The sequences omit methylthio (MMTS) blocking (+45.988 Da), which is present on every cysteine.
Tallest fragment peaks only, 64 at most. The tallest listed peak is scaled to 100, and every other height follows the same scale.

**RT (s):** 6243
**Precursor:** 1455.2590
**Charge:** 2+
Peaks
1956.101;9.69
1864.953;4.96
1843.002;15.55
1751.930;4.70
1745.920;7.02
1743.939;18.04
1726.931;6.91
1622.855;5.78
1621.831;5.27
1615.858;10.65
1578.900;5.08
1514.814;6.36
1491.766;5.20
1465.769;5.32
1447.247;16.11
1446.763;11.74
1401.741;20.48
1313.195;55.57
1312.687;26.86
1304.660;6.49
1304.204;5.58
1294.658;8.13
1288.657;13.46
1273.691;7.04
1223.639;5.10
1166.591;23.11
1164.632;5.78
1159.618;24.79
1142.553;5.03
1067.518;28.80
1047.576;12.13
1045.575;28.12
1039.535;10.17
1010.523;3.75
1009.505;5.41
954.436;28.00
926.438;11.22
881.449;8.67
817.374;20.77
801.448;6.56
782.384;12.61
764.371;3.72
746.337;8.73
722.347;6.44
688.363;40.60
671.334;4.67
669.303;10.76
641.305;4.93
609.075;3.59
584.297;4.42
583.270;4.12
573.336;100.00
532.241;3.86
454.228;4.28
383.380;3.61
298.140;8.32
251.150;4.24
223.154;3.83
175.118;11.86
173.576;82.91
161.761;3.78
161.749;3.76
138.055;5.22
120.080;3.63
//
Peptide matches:
* LGDPAEYAHLVQTIIENPFLN[Deamidated]GEVIR (99%)
Formula: C132H205N33O41 | Error: +2.2 ppm | Share of listed intensity explained: 70% | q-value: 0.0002 | Protein: 3-hydroxyacyl-CoA dehydrogenase type-2 (Hsd17b10, O08756) | Measured neutral mass: 2908.503 Da | Residues the ladder does not order: L1-D3, P4-A5, P18-F19, G22-I25
Annotation: 175.12 y1 | 573.34 y5 | 688.36 y6 | 801.45 y7 | 1045.58 y9 | 1159.62 y10 | 1288.66 y11 | 1401.74 y12 | 1514.81 y13 | 1615.86 y14 | 1743.94 y15 | 1843.00 y16 | 1956.10 y17 | 1312.69 y23^2+ | 454.23 b5 | 583.27 b6 | 746.34 b7 | 817.37 b8 | 954.44 b9 | 1067.52 b10 | 1166.59 b11 | 1294.66 b12 | 1621.83 b15 | 1864.95 b17 | 671.33 y6-17 | 1726.93 y15-17 | 1491.77 b14-17 | 926.44 a9 | 1446.76 prec-17^2+ | 223.15 internal HL-28 | 251.15 internal HL | 298.14 internal PAE | 532.24 internal PAEYA | 669.30 internal PAEYAH | 120.08 F immonium | 1313.20 y23^2+ isotope

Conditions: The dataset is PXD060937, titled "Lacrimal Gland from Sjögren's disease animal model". Sample from Mus musculus. Lacrimal glands lysed in 8 M urea buffer, sonicated; 200 µg protein digested with trypsin/Lys-C on S-Trap; nanoLC (C18, 120 min gradient) on Orbitrap Fusion, DDA top-20 HCD, label-free quantitation. Conditions of this sample: material: lacrimal gland; strain: NOR/LtJ (NOD-derived); health: Sjögren's disease model (dry eye); time: 38 weeks of age; extract: urea lysate, S-Trap tryptic digest. Digestion: trypsin. Instrument used: Orbitrap Fusion ETD. Fragmentation used: HCD.